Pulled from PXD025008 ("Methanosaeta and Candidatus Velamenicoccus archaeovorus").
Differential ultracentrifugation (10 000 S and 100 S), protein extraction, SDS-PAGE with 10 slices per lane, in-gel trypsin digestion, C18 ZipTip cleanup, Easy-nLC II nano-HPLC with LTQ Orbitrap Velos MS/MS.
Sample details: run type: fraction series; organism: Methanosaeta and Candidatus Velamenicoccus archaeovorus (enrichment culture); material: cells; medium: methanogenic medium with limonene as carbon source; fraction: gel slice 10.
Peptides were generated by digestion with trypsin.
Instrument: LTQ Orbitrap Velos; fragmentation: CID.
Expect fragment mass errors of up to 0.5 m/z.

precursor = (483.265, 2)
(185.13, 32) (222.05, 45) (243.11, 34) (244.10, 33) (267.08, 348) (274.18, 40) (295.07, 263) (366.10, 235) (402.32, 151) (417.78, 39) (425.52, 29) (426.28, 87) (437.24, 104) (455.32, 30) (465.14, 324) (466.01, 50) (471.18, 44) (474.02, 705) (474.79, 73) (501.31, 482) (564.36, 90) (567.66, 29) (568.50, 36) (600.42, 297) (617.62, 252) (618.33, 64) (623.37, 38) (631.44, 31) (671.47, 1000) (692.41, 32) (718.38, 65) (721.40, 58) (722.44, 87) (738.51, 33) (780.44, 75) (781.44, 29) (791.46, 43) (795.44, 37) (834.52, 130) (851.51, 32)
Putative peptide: MYAVVQVR - 99%
Modified residues: none | Molecular formula: C43H72N12O11S | Explained intensity: 77%
Peak annotations: y2 274.18 | y3 402.32 | y4 501.31 | y5 600.42 | y6 671.47 | y7 834.52 | y7++ 417.78 | b2 295.07 | b3 366.10 | b4 465.14 | b5 564.36 | b6 692.41 | b7 791.46 | a2 267.08 | a4 437.24 | parent-H2O++ 474.02 | b4 isotope 466.01